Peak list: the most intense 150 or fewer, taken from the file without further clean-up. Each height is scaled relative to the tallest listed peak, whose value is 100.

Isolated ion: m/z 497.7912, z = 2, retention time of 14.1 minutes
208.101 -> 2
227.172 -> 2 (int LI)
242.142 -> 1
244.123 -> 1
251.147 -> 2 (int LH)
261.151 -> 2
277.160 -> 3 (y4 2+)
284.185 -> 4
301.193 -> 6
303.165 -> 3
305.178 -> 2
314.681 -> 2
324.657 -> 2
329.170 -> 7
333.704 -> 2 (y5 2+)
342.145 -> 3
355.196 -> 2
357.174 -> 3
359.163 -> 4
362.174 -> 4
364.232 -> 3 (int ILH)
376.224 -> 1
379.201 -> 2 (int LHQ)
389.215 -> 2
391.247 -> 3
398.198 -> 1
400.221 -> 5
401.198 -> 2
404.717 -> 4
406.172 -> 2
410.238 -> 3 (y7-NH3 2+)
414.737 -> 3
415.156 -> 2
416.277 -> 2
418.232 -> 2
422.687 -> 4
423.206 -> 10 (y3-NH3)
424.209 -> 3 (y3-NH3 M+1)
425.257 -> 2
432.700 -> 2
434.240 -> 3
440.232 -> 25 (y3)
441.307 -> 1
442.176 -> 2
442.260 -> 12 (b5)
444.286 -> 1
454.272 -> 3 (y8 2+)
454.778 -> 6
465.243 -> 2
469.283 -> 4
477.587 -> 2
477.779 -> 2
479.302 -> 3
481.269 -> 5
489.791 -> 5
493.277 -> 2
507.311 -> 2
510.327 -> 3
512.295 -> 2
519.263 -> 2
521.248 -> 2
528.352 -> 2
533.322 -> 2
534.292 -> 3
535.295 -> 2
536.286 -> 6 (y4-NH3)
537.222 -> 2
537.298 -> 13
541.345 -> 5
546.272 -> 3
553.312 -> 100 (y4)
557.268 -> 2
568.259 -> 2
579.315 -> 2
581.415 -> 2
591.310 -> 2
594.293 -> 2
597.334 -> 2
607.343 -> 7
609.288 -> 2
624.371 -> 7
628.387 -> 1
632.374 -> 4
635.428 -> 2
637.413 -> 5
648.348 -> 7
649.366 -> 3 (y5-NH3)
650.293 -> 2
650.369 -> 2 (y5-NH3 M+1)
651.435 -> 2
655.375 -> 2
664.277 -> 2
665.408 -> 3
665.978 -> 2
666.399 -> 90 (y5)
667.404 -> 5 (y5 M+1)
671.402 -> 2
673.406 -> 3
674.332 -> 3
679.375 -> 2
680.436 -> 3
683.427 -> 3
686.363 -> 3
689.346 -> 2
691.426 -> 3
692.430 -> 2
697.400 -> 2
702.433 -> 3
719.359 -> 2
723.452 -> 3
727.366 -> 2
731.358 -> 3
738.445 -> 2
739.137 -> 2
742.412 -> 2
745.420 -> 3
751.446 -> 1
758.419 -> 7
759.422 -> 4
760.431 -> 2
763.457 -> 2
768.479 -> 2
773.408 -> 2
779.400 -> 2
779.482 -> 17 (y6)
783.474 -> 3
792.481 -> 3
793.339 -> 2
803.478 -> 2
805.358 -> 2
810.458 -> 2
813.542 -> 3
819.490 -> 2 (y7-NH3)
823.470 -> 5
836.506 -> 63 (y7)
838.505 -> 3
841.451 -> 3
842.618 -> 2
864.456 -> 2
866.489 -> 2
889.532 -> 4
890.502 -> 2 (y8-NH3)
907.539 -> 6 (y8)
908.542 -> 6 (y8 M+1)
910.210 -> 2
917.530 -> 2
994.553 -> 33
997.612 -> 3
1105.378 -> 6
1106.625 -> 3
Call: SAGLILHQR
Probability correct: 0.98
Modifications: none | Elemental formula: C43H75N15O12 | Theoretical neutral mass: 993.5720 Da | Intensity explained: 49% | Backbone bonds with an ion: 6 of 8 | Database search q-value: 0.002 | From protein: Zinc finger protein with KRAB and SCAN domains 8 (ZKSCAN8, Q15776) | Protein positions: 418-426

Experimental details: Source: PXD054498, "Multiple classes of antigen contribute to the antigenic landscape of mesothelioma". Biological source: Homo sapiens. Sample details: material: pleural effusion cells; clinical group: epithelioid malignant pleural mesothelioma; extract: HLA class I peptides (W6/32 immunoprecipitation). The peptides were not produced by a protease digestion step. Spectra from Bruker Daltonics timsTOF series.